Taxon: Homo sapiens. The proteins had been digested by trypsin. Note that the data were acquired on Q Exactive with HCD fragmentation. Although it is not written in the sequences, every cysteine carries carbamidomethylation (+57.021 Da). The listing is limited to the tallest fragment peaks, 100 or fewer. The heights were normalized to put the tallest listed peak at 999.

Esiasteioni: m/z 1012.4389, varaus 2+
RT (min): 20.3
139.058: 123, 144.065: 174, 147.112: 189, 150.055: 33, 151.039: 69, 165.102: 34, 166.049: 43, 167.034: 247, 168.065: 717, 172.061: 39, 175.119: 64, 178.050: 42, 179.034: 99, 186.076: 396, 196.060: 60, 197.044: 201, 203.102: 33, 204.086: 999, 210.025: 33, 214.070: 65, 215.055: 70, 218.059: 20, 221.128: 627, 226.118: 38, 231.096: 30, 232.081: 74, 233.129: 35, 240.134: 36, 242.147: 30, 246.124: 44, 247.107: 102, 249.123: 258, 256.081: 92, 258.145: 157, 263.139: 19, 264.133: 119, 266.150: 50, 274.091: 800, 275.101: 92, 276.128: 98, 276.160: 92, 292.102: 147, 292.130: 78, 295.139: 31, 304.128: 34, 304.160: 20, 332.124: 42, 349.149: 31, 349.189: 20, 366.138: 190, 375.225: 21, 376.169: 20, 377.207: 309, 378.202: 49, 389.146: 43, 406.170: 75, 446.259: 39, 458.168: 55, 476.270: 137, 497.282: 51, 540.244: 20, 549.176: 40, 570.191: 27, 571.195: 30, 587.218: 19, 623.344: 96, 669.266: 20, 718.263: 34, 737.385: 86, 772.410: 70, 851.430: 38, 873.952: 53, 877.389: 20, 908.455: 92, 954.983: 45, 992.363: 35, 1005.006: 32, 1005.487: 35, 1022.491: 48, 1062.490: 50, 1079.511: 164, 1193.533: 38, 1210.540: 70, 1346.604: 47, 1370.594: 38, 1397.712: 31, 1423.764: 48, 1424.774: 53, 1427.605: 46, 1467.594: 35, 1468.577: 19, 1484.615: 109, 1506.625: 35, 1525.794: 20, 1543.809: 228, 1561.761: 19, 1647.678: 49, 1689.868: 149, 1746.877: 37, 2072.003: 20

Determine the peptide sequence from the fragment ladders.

Precursor record: m/z 1012.4389 | charge 2+ | neutral mass 2022.863 Da.

Beginning at water plus a proton (19.018), read the y ions from the C-terminus:
y1 147.112: +128.094 = K
y2 276.160: +129.048 = E
y3 377.207: +101.047 = T
y4 476.270: +99.063 = V
y5 623.344: +147.074 = F
y6 737.385: +114.041 = N
y7 851.430: +114.045 = N
y8 908.455: +57.025 = G
y9 1022.491: +114.036 = N
y10 1079.511: +57.020 = G
y11 1210.540: +131.029 = M
y13 1427.605: +217.065 = tentatively C(+57.02) + G, order unknown
y14 1484.615: +57.010 = G
MH+ exceeds the last y ion by 539.26, corresponding to a gap of unknown composition

For the b series, read from the N-terminus and start from a proton (1.007):
b2 249.123: +248.116 = tentatively F + T, order unknown
b4 540.244: +291.121 = tentatively Q + Y, order unknown
b(n) 1647.678: +1107.434 = a gap of unknown composition
From: last b ion; to: whole peptide (MH+ - H2O); difference: 358.18 = a gap of unknown composition

Putting the steps together: [gap 248.116][gap 291.121]G[gap 217.065]MGNGNNFVTEK. This is not a full sequence.

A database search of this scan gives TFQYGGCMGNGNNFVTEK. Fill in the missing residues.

248.116 = TF (calculated 248.116)
291.121 = QY (calculated 291.122)
217.065 = GC[Carbamidomethyl] (calculated 217.052)
Whole peptide: calculated 2022.856 Da, measured 2022.863.

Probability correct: 99%
Fragment assignments: y1 147.112, a2 221.128, b2 249.123, y2-H2O 258.145, y2 276.160, int. QYG 349.149, a3 349.189, y3 377.207, int. QYGG 406.170, y4 476.270, b4 540.244, y5 623.344, y6 737.385, y7 851.430, y8 908.455, y9 1022.491, y10-NH3 1062.490, y10 1079.511, y11-NH3 1193.533, y11 1210.540, y12 1370.594, y13 1427.605, y14-NH3 1467.594, y14 1484.615, b15 1647.678